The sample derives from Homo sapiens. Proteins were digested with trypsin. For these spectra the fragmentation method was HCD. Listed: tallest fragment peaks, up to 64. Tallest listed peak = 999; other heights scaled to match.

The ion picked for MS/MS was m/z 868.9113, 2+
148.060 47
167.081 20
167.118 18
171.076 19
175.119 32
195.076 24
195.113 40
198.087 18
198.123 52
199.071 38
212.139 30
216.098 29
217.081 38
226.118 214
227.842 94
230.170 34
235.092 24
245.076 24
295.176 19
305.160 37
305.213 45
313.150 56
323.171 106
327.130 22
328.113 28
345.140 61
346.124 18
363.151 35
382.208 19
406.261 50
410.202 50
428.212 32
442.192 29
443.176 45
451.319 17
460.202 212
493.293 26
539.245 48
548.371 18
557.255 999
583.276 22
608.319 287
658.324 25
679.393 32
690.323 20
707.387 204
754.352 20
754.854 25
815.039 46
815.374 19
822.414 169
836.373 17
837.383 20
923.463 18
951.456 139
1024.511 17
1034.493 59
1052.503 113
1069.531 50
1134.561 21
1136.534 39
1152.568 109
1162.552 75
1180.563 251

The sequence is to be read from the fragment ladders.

Precursor at m/z 868.9113 and 2+, hence neutral mass 1735.808 Da.

In the y series, reading runs from the C-terminus and begins at water plus a proton (19.018):
y1 148.060: +129.042 = E
y2 235.092: +87.032 = S
y3 363.151: +128.059 = Q
y4 460.202: +97.051 = P
y5 557.255: +97.053 = P
Subtract the last y ion from the whole peptide (MH+): 1179.56 = a gap that this step does not resolve

Stepping through the b ions from the N-terminus, beginning from a proton (1.007):
b1 406.261: +405.254 = T with the terminal +304.21
b2 493.293: +87.032 = S
b3 608.319: +115.026 = D
b4 707.387: +99.068 = V
b5 822.414: +115.027 = possibly D
b6 951.456: +129.042 = E
b7 1052.503: +101.047 = T
b8 1180.563: +128.060 = Q

Result: [TMTpro]-TSDV{115.027}ETQPPQSE, incomplete where a mass is shown.

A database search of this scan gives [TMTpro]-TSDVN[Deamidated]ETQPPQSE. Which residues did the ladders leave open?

The gap of 115.027 is N[Deamidated], calculated 115.027.
The peptide's calculated mass is 1735.807 Da.

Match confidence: almost certain
Assigned peaks: 148.060 (y1 +E); 235.092 (y2 +S); 363.151 (y3 +Q); 460.202 (y4 +P); 557.255 (y5 +P); 406.261 (b1 +[TMTpro]-T); 493.293 (b2 +S); 608.319 (b3 +D); 707.387 (b4 +V); 822.414 (b5 +N[Deamidated]); 951.456 (b6 +E); 1052.503 (b7 +T); 1180.563 (b8 +Q); 217.081 (y2-H2O); 345.140 (y3-H2O); 346.124 (y3-NH3); 442.192 (y4-H2O); 443.176 (y4-NH3); 539.245 (y5-H2O); 1034.493 (b7-H2O); 1162.552 (b8-H2O); 679.393 (a4); 923.463 (a6); 1024.511 (a7); 1152.568 (a8); 167.118 (internal-PP-CO); 195.113 (internal-PP); 198.087 (internal-QS-H2O); 198.123 (internal-QP-CO); 216.098 (internal-QS); 226.118 (internal-QP); 245.076 (internal-N[Deamidated]E); 313.150 (internal-PQS); 323.171 (internal-QPP); 410.202 (internal-PPQS); 305.213 (cleaved tag)